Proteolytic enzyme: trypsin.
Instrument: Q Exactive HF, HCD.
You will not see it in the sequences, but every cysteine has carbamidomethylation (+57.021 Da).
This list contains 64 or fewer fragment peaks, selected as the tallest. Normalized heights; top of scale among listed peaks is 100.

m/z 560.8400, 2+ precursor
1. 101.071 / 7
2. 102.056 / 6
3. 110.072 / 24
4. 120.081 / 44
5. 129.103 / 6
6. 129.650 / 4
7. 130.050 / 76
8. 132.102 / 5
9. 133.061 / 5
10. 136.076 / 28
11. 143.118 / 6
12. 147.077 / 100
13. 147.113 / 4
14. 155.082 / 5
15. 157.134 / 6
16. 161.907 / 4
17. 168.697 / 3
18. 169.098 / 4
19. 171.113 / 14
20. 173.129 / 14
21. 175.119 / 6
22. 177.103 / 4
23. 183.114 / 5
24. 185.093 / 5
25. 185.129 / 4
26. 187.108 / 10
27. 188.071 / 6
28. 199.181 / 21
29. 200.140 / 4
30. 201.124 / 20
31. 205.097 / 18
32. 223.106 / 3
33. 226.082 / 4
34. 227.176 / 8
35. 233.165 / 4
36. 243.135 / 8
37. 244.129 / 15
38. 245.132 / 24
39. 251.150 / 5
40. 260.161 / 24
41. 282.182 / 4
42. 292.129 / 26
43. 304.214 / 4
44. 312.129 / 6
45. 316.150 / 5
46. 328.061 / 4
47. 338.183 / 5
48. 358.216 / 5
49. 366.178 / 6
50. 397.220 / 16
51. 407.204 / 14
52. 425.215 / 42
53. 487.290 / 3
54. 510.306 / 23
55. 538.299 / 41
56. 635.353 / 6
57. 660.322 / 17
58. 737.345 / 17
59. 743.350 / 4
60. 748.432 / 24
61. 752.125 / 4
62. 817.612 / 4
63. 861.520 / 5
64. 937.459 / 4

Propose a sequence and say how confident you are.
- ISSHIPLIIQ	confident

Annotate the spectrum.
147.077 y1 +Q, 260.161 y2 +I, 201.124 b2 +IS, 425.215 b4 +SH, 538.299 b5 +I, 635.353 b6 +P, 748.432 b7 +L, 861.520 b8 +I, 130.050 y1-NH3, 243.135 y2-NH3, 183.114 b2-H2O, 407.204 b4-H2O, 173.129 a2, 397.220 a4, 510.306 a5, 199.181 int LI-CO, 227.176 int LI, 251.150 int HI, 312.129 int SSH, 338.183 int SHI, 101.071 Imm-Q, 110.072 Imm-H

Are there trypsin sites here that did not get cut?
None present.

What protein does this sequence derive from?
Interferon-induced GTP-binding protein Mx1 (MX1, P20591), residues 592 to 601.

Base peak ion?
m/z 147.077 is due to y1, that is, the last residue (Q), charge 1+.